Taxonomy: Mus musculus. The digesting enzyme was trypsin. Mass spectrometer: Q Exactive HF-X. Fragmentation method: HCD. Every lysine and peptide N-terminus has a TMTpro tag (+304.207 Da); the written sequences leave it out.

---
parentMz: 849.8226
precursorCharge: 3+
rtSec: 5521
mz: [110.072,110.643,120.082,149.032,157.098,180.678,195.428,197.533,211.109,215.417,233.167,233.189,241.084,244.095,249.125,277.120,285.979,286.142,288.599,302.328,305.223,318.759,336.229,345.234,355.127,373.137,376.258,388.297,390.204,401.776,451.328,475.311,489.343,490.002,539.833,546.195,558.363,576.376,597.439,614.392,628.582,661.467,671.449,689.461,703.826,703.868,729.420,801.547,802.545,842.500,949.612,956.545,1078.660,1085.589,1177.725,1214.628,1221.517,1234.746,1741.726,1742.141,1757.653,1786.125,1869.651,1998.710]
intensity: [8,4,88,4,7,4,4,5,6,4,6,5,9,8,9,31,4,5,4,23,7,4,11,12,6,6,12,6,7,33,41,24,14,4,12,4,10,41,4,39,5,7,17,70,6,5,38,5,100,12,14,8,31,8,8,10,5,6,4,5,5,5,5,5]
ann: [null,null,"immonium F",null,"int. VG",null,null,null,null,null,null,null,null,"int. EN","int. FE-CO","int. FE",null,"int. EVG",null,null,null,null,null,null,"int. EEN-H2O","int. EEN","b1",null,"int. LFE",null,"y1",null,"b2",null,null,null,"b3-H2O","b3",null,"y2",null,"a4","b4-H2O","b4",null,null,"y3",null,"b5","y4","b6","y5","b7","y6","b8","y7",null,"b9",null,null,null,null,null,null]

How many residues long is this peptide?
17 residues in total.

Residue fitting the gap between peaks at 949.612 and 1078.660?
A difference of 129.048 is observed; it matches glutamate (E), residue mass 129.043.

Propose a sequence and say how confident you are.
ALSILFEVGVEENLDYK
Probability: 99%